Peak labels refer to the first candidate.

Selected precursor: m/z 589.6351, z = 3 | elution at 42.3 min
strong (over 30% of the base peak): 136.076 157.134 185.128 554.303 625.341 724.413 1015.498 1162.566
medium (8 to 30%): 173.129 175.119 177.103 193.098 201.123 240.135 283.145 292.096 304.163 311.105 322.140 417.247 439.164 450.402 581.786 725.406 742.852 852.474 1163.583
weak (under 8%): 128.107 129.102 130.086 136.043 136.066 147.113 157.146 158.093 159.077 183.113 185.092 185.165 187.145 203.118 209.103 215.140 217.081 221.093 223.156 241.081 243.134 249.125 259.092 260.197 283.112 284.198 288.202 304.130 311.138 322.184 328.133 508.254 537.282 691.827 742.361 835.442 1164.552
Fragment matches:
136.076 imm(Y)
157.134 a2
158.093 y1-NH3
159.077 internal-TG
173.129 internal-VT-CO
175.119 y1
183.113 internal-VT-H2O
185.128 b2
193.098 internal-GY-CO
201.123 internal-VT
209.103 internal-AH
215.140 internal-LE-CO
221.093 internal-GY
243.134 internal-LE
283.112 internal-FM(+31.99)-CO
283.145 internal-YF-CO
284.198 b3
292.096 internal-M(+31.99)Q
304.130 internal-TGY-H2O
304.163 y2
311.105 internal-FM(+31.99)
311.138 internal-YF
322.140 internal-TGY
417.247 y3
439.164 internal-FM(+31.99)Q
508.254 y8++
537.282 y4-NH3
554.303 y4
581.786 y9++
625.341 y5
691.827 y11++
724.413 y6
742.361 y12++
835.442 y7-NH3
852.474 y7
1015.498 y8
1162.566 y9
Peptide candidates:
1. ALVTGYFM(+31.99)QVAHLER, 0.90
Modified residues: dioxidation on M8
Calculated mass: 1765.8821 Da
Error: +0.8 ppm
Matched intensity: 84%
Source protein: ATP-dependent RNA helicase DHX15 (DHX15, O43143)
Organism: Homo sapiens

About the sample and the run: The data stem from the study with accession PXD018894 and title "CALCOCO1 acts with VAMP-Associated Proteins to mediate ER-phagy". The origin of the sample is Homo sapiens. The study asks which proteins interact with the autophagy receptor CALCOCO1 and how it mediates ER-phagy. EGFP-CALCOCO1 was immunoprecipitated from stably expressing HEK293 cells and bound proteins were identified by mass spectrometry, filtered against a GFP control pull-down. The protease used was trypsin. Fragmentation was carried out by HCD, with Q Exactive as the instrument.